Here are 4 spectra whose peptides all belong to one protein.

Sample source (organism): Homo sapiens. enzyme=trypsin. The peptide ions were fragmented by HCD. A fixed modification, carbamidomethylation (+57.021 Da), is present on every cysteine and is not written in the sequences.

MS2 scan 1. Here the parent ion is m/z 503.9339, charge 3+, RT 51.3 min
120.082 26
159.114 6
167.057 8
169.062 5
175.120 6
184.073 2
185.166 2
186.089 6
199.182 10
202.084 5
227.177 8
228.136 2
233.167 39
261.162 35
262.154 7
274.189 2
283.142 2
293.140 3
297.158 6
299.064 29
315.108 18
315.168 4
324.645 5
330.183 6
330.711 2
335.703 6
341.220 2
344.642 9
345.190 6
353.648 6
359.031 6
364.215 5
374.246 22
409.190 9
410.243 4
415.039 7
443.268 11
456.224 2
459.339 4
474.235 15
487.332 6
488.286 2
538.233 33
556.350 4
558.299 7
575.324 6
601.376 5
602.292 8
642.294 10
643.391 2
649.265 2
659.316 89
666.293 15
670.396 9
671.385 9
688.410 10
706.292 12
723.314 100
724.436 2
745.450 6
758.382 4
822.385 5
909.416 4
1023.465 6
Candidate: LFLLNSVGQEM[+15.9949]SR [0.99]
Fragment assignments:
120.082  imm F
175.120  y1
184.073  internal NS-H2O
186.089  internal GQ
199.182  internal LL-CO
202.084  internal NS
227.177  internal LL
228.136  internal LN
233.167  a2
261.162  b2
262.154  y2
297.158  internal LNS-H2O
315.168  internal LNS
324.645  y5-H2O^2
341.220  internal LLN
345.190  y3-CH4SO
353.648  y6-NH3^2
374.246  b3
409.190  y3
459.339  a4
474.235  y4-CH4SO
487.332  b4
538.233  y4
601.376  b5
602.292  y5-CH4SO
649.265  y5-NH3
659.316  y6-CH4SO
666.293  y5
670.396  b6-H2O
671.385  b6-NH3
688.410  b6
706.292  y6-NH3
723.314  y6
758.382  y7-CH4SO
822.385  y7
909.416  y8
1023.465  y9

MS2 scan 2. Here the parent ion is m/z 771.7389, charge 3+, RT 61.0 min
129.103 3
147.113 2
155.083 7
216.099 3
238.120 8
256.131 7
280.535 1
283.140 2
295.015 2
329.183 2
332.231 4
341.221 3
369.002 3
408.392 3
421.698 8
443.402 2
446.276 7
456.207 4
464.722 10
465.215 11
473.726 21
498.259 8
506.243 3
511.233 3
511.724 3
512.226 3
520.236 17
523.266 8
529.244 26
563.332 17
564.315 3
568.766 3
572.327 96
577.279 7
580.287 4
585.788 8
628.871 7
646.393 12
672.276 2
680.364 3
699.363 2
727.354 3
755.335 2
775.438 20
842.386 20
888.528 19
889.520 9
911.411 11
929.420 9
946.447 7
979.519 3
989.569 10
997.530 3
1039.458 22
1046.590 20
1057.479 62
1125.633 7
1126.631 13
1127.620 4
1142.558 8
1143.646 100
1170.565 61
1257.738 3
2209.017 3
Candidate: SGLQHGFDSQLPGTLETVNGKK [0.99]
Fragment assignments:
129.103  y1-H2O
147.113  y1
155.083  internal PG
216.099  internal SQ
238.120  internal PGT-H2O
256.131  internal PGT
329.183  internal SQL
332.231  y3
421.698  b8^2
446.276  y4
456.207  b9-H2O^2
465.215  b9^2
498.259  internal PGTLE
506.243  b5-NH3
520.236  b10-H2O^2
523.266  b5
529.244  b10^2
572.327  y11^2
580.287  b6
585.788  b11^2
628.871  y12^2
646.393  y6
699.363  a7
727.354  b7
775.438  y7
842.386  b8
888.528  y8
911.411  b9-H2O
929.420  b9
989.569  y9
1046.590  y10
1057.479  b10
1125.633  y11-H2O
1126.631  y11-NH3
1143.646  y11
1170.565  b11

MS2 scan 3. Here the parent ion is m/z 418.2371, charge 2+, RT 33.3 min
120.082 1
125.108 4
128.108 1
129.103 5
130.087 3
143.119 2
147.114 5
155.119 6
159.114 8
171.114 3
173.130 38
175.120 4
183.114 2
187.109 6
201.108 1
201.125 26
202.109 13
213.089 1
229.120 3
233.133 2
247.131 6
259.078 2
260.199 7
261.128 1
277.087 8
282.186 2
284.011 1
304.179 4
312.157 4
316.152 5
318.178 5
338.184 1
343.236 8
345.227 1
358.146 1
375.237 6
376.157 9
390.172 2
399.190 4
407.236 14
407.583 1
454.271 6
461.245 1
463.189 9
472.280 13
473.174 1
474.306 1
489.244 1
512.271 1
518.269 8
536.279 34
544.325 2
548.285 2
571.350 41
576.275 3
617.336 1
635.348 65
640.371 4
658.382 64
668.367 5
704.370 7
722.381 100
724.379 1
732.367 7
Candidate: LSVEM[+15.9949]IK [0.99]
Fragment assignments:
129.103  y1-H2O
130.087  y1-NH3
147.114  y1
159.114  internal SV-CO
173.130  a2
183.114  b2-H2O
187.109  internal SV
201.125  b2
229.120  internal VE
233.133  internal M[+15.9949]I-CO
259.078  internal EM[+15.9949]-H2O
260.199  y2
261.128  internal M[+15.9949]I
277.087  internal EM[+15.9949]
282.186  b3-H2O
316.152  internal SVE
318.178  y5^2
343.236  y3-CH4SO
358.146  internal VEM[+15.9949]-H2O
376.157  internal VEM[+15.9949]
390.172  internal EM[+15.9949]I
407.236  y3
463.189  internal SVEM[+15.9949]
472.280  y4-CH4SO
489.244  internal VEM[+15.9949]I
518.269  y4-H2O
536.279  y4
571.350  y5-CH4SO
576.275  b5
617.336  y5-H2O
635.348  y5
658.382  y6-CH4SO
704.370  y6-H2O
722.381  y6

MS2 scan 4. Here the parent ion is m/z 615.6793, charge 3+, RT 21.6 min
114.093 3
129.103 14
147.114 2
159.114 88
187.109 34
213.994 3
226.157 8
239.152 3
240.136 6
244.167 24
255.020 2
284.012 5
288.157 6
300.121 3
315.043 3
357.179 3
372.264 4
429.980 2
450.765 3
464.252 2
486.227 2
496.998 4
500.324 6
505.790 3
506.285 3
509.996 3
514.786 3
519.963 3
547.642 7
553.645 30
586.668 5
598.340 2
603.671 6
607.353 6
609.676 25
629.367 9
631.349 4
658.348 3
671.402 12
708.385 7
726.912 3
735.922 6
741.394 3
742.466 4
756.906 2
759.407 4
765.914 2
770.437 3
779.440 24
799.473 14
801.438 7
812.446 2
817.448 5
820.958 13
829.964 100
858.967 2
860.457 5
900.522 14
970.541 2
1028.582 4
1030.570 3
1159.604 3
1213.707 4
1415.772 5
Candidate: SVTSEKGKQTGLEQKPK [0.99]
Fragment assignments:
129.103  y1-H2O
147.114  y1
159.114  a2
187.109  b2
226.157  y2-H2O
244.167  y2
288.157  b3
357.179  b4-H2O
372.264  y3
450.765  y8^2
464.252  b9-H2O^2
486.227  b5-H2O
500.324  y4
505.790  y9-H2O^2
506.285  y9-NH3^2
519.963  y14^3
553.645  y15^3
586.668  y16^3
607.353  y11^2
609.676  p-H2O^3
629.367  y5
671.402  y12^2
726.912  y13-H2O^2
735.922  y13^2
770.437  y14-H2O^2
779.440  y14^2
799.473  y7
801.438  b15^2
817.448  b8
820.958  y15-H2O^2
829.964  y15^2
900.522  y8
1028.582  y9
1213.707  y11

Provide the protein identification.
Synaptotagmin-16 (SYT16, Q17RD7).

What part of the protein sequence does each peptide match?
SGLQHGFDSQLPGTLETVNGKK (152-173), SVTSEKGKQTGLEQKPK (210-226), LSVEMIK (522-528), LFLLNSVGQEMSR (547-559).

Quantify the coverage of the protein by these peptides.
9%, that is 59 of 645 residues.